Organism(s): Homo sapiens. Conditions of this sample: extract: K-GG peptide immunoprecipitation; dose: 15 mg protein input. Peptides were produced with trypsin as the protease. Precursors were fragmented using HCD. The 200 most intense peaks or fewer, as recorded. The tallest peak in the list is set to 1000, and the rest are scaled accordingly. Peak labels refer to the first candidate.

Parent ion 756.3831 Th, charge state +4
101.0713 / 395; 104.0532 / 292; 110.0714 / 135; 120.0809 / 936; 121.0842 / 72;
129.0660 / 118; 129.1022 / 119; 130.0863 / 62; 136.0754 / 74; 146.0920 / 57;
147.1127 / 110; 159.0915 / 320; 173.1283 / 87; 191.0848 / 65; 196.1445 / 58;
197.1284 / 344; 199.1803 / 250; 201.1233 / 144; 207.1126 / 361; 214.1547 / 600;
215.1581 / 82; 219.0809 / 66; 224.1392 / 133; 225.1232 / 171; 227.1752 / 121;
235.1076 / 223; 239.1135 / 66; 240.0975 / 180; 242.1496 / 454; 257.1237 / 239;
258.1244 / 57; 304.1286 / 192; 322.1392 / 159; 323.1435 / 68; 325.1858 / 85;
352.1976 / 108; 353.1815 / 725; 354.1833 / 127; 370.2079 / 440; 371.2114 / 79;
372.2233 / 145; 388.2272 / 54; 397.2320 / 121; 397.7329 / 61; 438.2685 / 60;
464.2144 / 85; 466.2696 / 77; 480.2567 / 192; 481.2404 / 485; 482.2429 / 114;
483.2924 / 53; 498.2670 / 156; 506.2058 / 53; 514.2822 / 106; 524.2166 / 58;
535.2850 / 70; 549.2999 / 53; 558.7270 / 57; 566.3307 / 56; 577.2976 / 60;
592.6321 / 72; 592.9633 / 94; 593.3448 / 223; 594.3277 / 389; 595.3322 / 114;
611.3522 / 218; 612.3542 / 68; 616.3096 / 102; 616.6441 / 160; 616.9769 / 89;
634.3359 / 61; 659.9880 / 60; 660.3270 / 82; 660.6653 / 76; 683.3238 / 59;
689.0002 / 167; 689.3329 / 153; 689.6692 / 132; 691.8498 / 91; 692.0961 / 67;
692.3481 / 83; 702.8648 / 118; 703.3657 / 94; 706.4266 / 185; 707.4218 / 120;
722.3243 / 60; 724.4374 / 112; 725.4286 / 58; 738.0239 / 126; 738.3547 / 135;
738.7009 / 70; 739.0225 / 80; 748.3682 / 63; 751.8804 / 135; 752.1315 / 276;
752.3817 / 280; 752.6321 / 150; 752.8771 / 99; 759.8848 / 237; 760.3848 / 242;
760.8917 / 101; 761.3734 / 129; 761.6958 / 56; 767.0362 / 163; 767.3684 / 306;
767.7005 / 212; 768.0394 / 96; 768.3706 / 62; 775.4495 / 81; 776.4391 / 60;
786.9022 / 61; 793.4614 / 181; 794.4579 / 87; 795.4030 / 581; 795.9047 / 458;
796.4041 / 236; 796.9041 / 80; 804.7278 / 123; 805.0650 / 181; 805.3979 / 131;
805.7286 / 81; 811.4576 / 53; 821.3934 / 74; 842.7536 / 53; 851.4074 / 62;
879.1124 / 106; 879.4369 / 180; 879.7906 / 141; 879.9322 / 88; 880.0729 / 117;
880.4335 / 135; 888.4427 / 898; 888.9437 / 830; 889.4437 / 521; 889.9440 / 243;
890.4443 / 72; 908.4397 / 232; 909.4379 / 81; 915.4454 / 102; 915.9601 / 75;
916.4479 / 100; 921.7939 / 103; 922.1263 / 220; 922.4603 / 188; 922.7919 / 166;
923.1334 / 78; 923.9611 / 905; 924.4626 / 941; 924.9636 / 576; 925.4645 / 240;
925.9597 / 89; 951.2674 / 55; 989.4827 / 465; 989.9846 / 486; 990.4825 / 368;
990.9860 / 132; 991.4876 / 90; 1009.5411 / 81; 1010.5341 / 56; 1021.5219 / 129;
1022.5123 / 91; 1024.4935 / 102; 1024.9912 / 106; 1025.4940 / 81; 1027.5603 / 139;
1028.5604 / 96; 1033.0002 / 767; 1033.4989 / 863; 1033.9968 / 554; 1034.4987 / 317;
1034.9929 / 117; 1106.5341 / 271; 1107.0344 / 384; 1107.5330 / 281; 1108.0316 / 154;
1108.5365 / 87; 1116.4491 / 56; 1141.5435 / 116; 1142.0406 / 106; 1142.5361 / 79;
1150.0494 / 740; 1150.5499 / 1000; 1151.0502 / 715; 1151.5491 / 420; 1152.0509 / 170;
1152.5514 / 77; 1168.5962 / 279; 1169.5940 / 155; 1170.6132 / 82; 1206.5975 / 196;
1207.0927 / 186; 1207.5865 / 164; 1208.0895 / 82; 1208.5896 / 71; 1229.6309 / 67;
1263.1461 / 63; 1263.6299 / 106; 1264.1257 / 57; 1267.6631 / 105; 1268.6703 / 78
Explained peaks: 147.1127: y1 | 372.2233: y3 | 535.2850: y4 | 908.4397: y7 | 1021.5219: y8 | 1168.5962: y9 | 1267.6631: y10 | 634.3359: y10²⁺ | 702.8648: y11²⁺ | 759.8848: y12²⁺ | 795.4030: y13²⁺ | 888.4427: y14²⁺ | 592.6321: y14³⁺ | 923.9611: y15²⁺ | 616.3096: y15³⁺ | 989.4827: y16²⁺ | 659.9880: y16³⁺ | 1033.0002: y17²⁺ | 689.0002: y17³⁺ | 1106.5341: y18²⁺ | 738.0239: y18³⁺ | 1150.0494: y19²⁺ | 767.0362: y19³⁺ | 1206.5975: y20²⁺ | 804.7278: y20³⁺ | 242.1496: b2 | 370.2079: b3 | 498.2670: b4 | 611.3522: b5 | 724.4374: b6 | 129.1022: y1-H2O | 130.0863: y1-NH3 | 915.4454: y15-NH3²⁺ | 1024.4935: y17-NH3²⁺ | 1141.5435: y19-NH3²⁺ | 224.1392: b2-H2O | 225.1232: b2-NH3 | 352.1976: b3-H2O | 353.1815: b3-NH3 | 480.2567: b4-H2O | 481.2404: b4-NH3 | 593.3448: b5-H2O | 594.3277: b5-NH3 | 706.4266: b6-H2O | 793.4614: b7-H2O | 1027.5603: b9-H2O | 1229.6309: b11-H2O | 101.0713: a1 | 214.1547: a2 | 751.8804: precursor-H2O⁴⁺ | 752.1315: precursor-NH3⁴⁺ | 173.1283: int IS-CO | 191.0848: int SM-CO | 199.1803: int LI-CO | 201.1233: int IS | 207.1126: int SF-CO | 219.0809: int SM | 227.1752: int LI | 235.1076: int SF | 257.1237: int QQ | 258.1244: int AW | 304.1286: int SFS-H2O | 322.1392: int SFS | 323.1435: int ANH | 483.2924: int LQQL | 104.0532: immonium M | 110.0714: immonium H | 120.0809: immonium F | 136.0754: immonium Y | 159.0915: immonium W | 121.0842: immonium F iso1 | 215.1581: a2 iso1 | 354.1833: b3-NH3 iso1 | 371.2114: b3 iso1 | 482.2429: b4-NH3 iso1 | 592.9633: y14³⁺ iso1 | 595.3322: b5-NH3 iso1 | 612.3542: b5 iso1 | 616.6441: y15³⁺ iso1 | 616.9769: y15³⁺ iso2 | 660.3270: y16³⁺ iso1 | 660.6653: y16³⁺ iso2 | 689.3329: y17³⁺ iso1 | 689.6692: y17³⁺ iso2 | 703.3657: y11²⁺ iso1 | 738.3547: y18³⁺ iso1 | 752.3817: precursor-NH3⁴⁺ iso1 | 752.6321: precursor-NH3⁴⁺ iso2 | 752.8771: precursor-NH3⁴⁺ iso3 | 760.3848: y12²⁺ iso1 | 760.8917: y12²⁺ iso2 | 767.3684: y19³⁺ iso1 | 767.7005: y19³⁺ iso2 | 768.0394: y19³⁺ iso3 | 794.4579: b7-H2O iso1 | 795.9047: y13²⁺ iso1 | 796.4041: y13²⁺ iso2 | 796.9041: y13²⁺ iso3 | 805.0650: y20³⁺ iso1 | 805.3979: y20³⁺ iso2 | 805.7286: y20³⁺ iso3 | 888.9437: y14²⁺ iso1 | 889.4437: y14²⁺ iso2 | 889.9440: y14²⁺ iso3 | 909.4379: y7 iso1 | 924.4626: y15²⁺ iso1 | 924.9636: y15²⁺ iso2 | 925.4645: y15²⁺ iso3 | 989.9846: y16²⁺ iso1 | 990.4825: y16²⁺ iso2 | 990.9860: y16²⁺ iso3 | 1024.9912: y17-NH3²⁺ iso1 | 1025.4940: y17-NH3²⁺ iso2 | 1028.5604: b9-H2O iso1 | 1033.4989: y17²⁺ iso1 | 1033.9968: y17²⁺ iso2 | 1034.4987: y17²⁺ iso3 | 1107.0344: y18²⁺ iso1 | 1107.5330: y18²⁺ iso2 | 1108.0316: y18²⁺ iso3 | 1142.0406: y19-NH3²⁺ iso1 | 1142.5361: y19-NH3²⁺ iso2 | 1150.5499: y19²⁺ iso1 | 1151.0502: y19²⁺ iso2 | 1151.5491: y19²⁺ iso3 | 1169.5940: y9 iso1 | 1207.0927: y20²⁺ iso1 | 1207.5865: y20²⁺ iso2 | 1208.0895: y20²⁺ iso3 | 1268.6703: y10 iso1
Likeliest peptide: QLQQLISFSMAWANHVFLGC(cam)RYPQK
Estimated probability: 99%
Could also be: nothing close
PTMs: carbamidomethylation on C20; Calculated mass: 3021.5106 Da; Share of listed intensity explained: 83%; Bonds covered: 20 of 24; Protein match: CDKN2A-interacting protein (CDKN2AIP, Q9NXV6); Location: 71-95; Species: Homo sapiens; Residues whose order the peaks leave open: Q1-L2, G19-R21, P23-Q24